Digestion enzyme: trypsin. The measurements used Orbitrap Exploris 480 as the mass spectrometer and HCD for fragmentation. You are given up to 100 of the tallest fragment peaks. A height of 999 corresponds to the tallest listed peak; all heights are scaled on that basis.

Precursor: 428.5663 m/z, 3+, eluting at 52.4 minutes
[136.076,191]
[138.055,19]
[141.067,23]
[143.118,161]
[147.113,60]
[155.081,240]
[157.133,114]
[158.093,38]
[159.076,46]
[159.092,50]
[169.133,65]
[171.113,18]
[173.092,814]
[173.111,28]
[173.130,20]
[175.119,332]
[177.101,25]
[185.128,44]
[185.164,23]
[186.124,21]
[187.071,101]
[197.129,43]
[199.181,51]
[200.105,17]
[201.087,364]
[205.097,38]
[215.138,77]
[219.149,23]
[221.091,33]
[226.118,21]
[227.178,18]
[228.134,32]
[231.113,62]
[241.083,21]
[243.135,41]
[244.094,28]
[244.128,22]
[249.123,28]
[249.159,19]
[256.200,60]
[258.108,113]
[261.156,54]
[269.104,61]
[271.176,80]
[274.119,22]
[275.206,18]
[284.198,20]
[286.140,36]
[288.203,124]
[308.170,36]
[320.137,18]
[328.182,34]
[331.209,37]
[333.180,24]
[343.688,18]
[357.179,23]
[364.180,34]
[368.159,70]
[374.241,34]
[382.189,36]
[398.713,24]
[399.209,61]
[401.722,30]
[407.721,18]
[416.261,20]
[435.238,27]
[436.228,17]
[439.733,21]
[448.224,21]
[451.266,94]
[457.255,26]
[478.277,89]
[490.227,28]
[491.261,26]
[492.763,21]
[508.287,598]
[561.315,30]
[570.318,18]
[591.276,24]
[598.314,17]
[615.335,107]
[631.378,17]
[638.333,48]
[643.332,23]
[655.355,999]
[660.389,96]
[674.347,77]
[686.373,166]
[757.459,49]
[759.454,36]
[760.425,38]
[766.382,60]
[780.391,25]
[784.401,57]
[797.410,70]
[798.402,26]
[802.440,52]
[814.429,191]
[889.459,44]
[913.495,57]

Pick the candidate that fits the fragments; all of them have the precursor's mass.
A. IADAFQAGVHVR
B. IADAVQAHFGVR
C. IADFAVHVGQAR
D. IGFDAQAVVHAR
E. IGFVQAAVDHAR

Selected: B, IADAVQAHFGVR. Looking at matched b and y ions, we get 5 for A, 14 for B, 3 for C, 2 for D and 2 for E.

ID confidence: 0.99
Peaks accounted for: 175.119 y1+; 331.209 y3+; 478.277 y4+; 615.335 y5+; 308.170 y5++; 686.373 y6+; 343.688 y6++; 814.429 y7+; 407.721 y7++; 913.495 y8+; 457.255 y8++; 492.763 y9++; 185.128 b2+; 598.314 b6+; 158.093 y1-NH3+; 797.410 y7-NH3+; 399.209 y7-NH3++; 157.133 a2+